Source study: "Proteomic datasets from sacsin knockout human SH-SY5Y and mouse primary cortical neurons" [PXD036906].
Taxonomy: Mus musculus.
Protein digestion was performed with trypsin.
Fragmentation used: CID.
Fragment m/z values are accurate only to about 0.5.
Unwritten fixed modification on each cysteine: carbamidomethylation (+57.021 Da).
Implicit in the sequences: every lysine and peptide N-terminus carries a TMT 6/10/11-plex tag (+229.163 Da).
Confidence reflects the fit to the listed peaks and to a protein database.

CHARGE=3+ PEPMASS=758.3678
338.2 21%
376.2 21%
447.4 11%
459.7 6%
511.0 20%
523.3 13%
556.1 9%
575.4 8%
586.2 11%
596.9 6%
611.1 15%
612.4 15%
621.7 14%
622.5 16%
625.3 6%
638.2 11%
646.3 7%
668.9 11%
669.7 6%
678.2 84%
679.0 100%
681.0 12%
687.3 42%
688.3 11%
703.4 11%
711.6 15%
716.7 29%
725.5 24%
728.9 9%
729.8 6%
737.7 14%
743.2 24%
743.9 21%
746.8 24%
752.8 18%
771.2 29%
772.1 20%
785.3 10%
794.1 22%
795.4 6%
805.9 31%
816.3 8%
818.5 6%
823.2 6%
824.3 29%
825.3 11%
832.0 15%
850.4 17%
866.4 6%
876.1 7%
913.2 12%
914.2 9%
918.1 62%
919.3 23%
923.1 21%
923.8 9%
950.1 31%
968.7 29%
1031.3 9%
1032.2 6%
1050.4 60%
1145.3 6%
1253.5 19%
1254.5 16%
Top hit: DLQTPESQNLFCCLYR
Chance of being right: 99%
Mods: only the fixed ones | Calculated monoisotopic mass: 2272.0819 Da | Error: -0.2 ppm | Species: Mus musculus | Neutral mass: 2272.082 Da | Residues the ladder does not order: D1-Q3, P5-E6, S7-Q8, C13-L14
Matched peaks:
338.2,y2 +YR
611.1,y4 +CL
771.2,y5 +C
918.1,y6 +F
459.7,y6(2+)
1031.3,y7 +L
1145.3,y8 +N
681.0,y10(2+) +SQ
794.1,y12(2+) +PE
586.2,b3 +DLQ
687.3,b4 +T
913.2,b6 +PE
621.7,b9(2+) +SQN
678.2,b10(2+) +L
832.0,b12(2+) +FC
968.7,b14(2+) +CL
1050.4,b15(2+) +Y
688.3,b4 isotope
914.2,b6 isotope
1032.2,y7 isotope